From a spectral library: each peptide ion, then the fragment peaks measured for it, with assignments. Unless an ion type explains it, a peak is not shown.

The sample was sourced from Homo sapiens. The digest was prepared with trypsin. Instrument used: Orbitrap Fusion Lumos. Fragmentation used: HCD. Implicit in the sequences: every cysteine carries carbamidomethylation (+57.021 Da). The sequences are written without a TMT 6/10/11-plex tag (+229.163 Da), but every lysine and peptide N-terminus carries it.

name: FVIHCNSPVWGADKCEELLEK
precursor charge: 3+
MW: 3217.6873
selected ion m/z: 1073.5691
mass/charge	Intensity	label
230.17	100.0	intact tag
476.31	71.2	b2
376.27	59.3	y1
589.39	57.6	b3
753.93	52.4	y8(2+)
1316.17	48.7	y18(2+) isotope
1066.57	44.5	y14(2+)
726.45	36.9	b4
377.24	29.7	b1
875.48	27.8	y11(2+)
886.49	26.0	b5
1315.66	25.7	y18(2+)
505.32	25.4	y2
349.24	21.4	a1
1035.56	20.1	b14(2+)
110.07	16.1	H immonium
Estimated confidence: 0.99

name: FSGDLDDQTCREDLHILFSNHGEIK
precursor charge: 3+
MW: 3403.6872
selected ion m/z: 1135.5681
mass/charge	Intensity	label
230.17	100.0	intact tag
884.89	67.9	b13(2+)
376.28	63.2	y1
1009.95	59.6	b15(2+)
864.43	53.0	b6
675.42	46.5	y4
489.36	44.7	y2
979.45	43.9	b7
1213.63	42.4	y18(2+)
1129.57	41.1	p-18(3+)
636.32	39.8	b4
1123.04	37.9	b17(2+)
1160.63	33.3	y8
618.41	32.5	y3
1066.49	32.2	b16(2+)
812.48	29.9	y5
1271.14	24.4	y19(2+)
1273.72	22.4	y9
926.52	20.0	y6
1001.43	18.6	b15-17(2+)
Estimated confidence: 0.99